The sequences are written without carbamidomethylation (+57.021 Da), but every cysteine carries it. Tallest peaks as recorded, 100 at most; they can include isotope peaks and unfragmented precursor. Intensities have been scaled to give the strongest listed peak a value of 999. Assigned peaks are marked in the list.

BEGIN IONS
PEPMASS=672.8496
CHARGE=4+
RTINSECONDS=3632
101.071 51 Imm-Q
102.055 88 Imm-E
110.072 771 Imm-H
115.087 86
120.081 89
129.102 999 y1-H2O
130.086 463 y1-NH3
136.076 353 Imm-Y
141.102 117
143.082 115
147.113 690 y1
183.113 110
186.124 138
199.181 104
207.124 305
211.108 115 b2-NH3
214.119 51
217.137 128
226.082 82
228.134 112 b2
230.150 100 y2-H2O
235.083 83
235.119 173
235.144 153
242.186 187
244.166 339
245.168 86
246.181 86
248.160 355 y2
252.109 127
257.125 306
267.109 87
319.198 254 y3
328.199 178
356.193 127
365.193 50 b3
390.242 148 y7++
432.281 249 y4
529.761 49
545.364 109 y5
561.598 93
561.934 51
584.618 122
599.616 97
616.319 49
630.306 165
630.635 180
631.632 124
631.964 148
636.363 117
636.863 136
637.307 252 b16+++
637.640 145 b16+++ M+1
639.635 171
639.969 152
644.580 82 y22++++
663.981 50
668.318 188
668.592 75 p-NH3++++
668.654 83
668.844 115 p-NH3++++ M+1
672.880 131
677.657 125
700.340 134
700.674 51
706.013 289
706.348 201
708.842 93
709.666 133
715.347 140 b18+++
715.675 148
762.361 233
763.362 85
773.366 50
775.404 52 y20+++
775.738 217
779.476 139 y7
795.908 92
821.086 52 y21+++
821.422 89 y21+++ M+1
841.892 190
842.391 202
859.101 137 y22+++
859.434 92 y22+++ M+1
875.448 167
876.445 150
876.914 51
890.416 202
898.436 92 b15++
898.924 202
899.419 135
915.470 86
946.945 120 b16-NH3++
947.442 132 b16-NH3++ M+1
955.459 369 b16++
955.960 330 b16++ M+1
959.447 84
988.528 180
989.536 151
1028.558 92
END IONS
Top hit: INHEGEVNRARYMPQNPHIIATK [90%]
Modifications: none; Chemical formula: C116H186N38O34S; Explained intensity: 45%; Cleavages seen: 10 of 22; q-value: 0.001; Protein match: Histone-binding protein RBBP7 (Rbbp7, Q60973); Taxon: Mus musculus; Precursor neutral mass: 2687.369 Da

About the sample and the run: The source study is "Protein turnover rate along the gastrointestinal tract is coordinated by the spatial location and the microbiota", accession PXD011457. Organism of origin: Mus musculus. Conditions of this sample: fraction: SAX fraction pH 11. Proteins were proteolysed with trypsin. Fragmentation | HCD.